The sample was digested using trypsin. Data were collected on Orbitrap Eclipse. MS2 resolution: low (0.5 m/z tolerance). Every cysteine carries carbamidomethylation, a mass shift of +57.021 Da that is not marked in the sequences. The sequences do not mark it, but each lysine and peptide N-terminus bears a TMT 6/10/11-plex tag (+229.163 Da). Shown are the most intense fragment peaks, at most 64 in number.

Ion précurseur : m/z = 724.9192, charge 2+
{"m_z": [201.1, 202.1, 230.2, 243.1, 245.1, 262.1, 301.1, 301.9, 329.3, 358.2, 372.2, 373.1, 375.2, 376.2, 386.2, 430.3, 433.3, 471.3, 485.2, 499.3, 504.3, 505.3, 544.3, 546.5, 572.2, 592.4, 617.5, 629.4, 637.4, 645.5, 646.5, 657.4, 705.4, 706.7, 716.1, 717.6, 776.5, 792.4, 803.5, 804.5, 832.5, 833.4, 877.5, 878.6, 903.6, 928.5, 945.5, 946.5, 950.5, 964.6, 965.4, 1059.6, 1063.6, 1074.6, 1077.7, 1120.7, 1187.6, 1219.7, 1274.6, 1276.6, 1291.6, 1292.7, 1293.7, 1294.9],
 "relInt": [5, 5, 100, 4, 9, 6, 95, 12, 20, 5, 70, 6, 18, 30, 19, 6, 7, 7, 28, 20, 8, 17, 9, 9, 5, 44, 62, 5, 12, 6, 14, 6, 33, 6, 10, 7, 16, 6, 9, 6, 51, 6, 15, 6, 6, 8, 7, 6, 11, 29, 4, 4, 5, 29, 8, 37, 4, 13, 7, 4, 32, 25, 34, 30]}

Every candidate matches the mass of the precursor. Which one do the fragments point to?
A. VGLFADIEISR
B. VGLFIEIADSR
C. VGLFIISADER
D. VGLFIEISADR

Answer: A

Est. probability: 0.99
Interpreted peaks: y2-NH3+ 245.1 | y2+ 262.1 | b1+ 329.3 | y3+ 375.2 | b2+ 386.2 | a3+ 471.3 | b3+ 499.3 | y4+ 504.3 | y5+ 617.5 | b4-NH3+ 629.4 | b4+ 646.5 | parent-H2O++ 716.1 | b5+ 717.6 | y7+ 803.5 | b6+ 832.5 | b6+ isotope 833.4 | b7+ 945.5 | y8+ 950.5 | y9+ 1063.6 | b8+ 1074.6 | y10+ 1120.7 | b9+ 1187.6 | b10+ 1274.6